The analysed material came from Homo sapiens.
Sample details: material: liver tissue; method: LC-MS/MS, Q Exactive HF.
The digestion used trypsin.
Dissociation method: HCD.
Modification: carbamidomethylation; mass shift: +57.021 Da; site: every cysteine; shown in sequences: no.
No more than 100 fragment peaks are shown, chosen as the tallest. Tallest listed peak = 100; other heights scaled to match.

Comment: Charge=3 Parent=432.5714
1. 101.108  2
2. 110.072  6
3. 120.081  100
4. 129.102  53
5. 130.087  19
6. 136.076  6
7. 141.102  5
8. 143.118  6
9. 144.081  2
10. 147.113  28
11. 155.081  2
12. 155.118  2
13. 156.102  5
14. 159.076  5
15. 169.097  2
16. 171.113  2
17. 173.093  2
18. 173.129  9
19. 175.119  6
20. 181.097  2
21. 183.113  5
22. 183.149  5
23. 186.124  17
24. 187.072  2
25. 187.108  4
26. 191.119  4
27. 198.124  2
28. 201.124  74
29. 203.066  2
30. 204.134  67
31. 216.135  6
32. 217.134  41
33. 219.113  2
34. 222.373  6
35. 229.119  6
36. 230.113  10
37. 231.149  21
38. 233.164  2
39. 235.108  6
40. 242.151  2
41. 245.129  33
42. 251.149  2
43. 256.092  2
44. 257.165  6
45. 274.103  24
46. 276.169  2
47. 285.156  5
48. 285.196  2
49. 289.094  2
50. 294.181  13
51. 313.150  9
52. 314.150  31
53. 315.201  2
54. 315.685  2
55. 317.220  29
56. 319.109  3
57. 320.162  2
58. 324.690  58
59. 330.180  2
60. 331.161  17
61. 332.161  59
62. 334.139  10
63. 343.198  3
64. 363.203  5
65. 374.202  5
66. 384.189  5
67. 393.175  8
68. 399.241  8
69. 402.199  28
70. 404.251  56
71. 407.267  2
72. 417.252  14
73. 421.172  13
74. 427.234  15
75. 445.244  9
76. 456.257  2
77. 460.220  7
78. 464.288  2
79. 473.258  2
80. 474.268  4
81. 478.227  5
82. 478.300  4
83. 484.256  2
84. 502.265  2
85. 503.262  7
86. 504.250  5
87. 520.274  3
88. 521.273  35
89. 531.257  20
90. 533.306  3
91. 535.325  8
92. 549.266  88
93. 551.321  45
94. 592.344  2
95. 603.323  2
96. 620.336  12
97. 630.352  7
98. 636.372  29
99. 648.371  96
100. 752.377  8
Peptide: KSDAFVPFSIGK (almost certain, 99%)
Modifications: none | Formula: C61H94N14O17 | Mass error: +0.2 ppm | Share of listed intensity explained: 80% | Observed mass: 1294.692 Da | Residues the ladder does not order: K1-S2
Explained peaks:
101.108 a1
120.081 F immonium
129.102 y1-18
130.087 y1-17
143.118 IG-28 internal
147.113 y1
159.076 DA-28 internal
171.113 IG internal
173.129 SI-28 internal
183.113 SI-18 internal
186.124 y2-18
187.072 DA internal
187.108 y2-17
191.119 AF-28 internal
198.124 b2-18
201.124 SI internal
203.066 SD internal
204.134 y2
216.135 b2
217.134 PF-28 internal
219.113 AF internal
235.108 FS internal
245.129 PF internal
256.092 SDA-18 internal
274.103 SDA internal
313.150 b3-18
314.150 PFS-18 internal
315.685 y6-18^2
317.220 y3
324.690 y6^2
331.161 b3
332.161 PFS internal
334.139 DAF internal
374.202 a4
384.189 b4-18
402.199 b4
404.251 y4
421.172 SDAF internal
445.244 PFSI internal
474.268 y9-18^2
502.265 PFSIG internal
521.273 a5
531.257 b5-18
533.306 y5-18
549.266 b5
551.321 y5
648.371 y6